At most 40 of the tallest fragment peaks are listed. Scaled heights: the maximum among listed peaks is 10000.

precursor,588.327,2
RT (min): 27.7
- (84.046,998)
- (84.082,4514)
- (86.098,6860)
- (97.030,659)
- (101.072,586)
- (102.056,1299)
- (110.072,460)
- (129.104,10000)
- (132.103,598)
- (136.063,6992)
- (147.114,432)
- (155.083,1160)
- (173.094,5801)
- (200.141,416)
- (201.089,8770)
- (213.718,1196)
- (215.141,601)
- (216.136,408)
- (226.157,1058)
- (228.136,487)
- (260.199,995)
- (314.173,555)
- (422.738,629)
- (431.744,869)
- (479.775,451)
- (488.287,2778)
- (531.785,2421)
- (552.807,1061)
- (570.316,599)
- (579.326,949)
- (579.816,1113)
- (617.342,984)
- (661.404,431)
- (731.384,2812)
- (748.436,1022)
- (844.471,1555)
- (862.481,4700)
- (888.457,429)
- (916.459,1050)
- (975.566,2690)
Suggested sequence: AEINSRTGSKL, high, 99%
Modified residues: none; Formula: C48H86N16O18; Share of listed intensity explained: 63%; Cleavages seen: 7 of 10; Order taken from the database: R6-S9
Assignments:
132.103 → y1
260.199 → y2
661.404 → y6
748.436 → y7
862.481 → y8
431.744 → y8++
975.566 → y9
488.287 → y9++
552.807 → y10++
201.089 → b2
314.173 → b3
916.459 → b9
844.471 → y8-H2O
422.738 → y8-H2O++
479.775 → y9-NH3++
173.094 → a2
888.457 → a9
579.326 → prec-H2O++
579.816 → prec-NH3++
200.141 → IN-CO internal
216.136 → SK internal
228.136 → IN internal
84.046 → E-H2O immonium
84.082 → K-NH3 immonium
86.098 → L/I immonium
102.056 → E immonium

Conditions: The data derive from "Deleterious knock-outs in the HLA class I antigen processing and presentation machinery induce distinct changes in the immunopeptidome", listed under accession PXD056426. Taxon: Homo sapiens. Sample details: strain: HAP1; material: cultured cells; extract: HLA class I immunopeptides (W6/32 immunoprecipitation). Was there a digestion step? No, the peptides were measured without protease treatment. Setup: Q Exactive HF, HCD.